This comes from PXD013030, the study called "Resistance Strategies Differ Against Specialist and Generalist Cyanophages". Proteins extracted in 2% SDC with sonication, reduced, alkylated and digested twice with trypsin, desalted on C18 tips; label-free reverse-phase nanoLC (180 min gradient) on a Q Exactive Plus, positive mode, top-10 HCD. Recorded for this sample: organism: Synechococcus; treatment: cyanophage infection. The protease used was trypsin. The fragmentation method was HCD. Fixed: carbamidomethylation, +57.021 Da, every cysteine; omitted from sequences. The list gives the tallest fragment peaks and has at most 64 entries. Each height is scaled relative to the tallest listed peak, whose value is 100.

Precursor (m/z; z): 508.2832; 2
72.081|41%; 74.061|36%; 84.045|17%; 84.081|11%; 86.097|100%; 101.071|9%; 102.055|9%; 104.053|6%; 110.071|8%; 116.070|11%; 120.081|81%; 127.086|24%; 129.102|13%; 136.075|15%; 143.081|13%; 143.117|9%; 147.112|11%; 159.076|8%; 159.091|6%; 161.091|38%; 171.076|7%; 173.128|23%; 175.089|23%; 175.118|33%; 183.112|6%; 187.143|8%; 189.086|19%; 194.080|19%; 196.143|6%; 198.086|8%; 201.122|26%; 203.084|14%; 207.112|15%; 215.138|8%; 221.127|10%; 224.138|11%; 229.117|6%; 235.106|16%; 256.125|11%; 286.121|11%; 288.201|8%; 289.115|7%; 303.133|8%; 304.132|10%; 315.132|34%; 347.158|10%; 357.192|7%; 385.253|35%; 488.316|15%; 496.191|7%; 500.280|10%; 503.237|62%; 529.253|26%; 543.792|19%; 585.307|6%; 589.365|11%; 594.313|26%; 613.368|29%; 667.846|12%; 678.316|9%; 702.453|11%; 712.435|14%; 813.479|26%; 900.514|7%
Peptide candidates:
  AMTVLDPIR (confident)
Calculated monoisotopic mass: 1014.5532 Da | Precursor mass error: -1.3 ppm | Matched intensity: 34% | Bonds covered: 7 of 8 | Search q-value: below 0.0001
Ion assignments:
ion	m/z
Imm-V	72.081
Imm-T	74.061
Imm-L/I	86.097
Imm-M	104.053
a2	175.089
y1	175.118
b2	203.084
b3-H2O	286.121
y2	288.201
b3	304.132
y3	385.253
y4	500.280
y5	613.368
y6	712.435
y7	813.479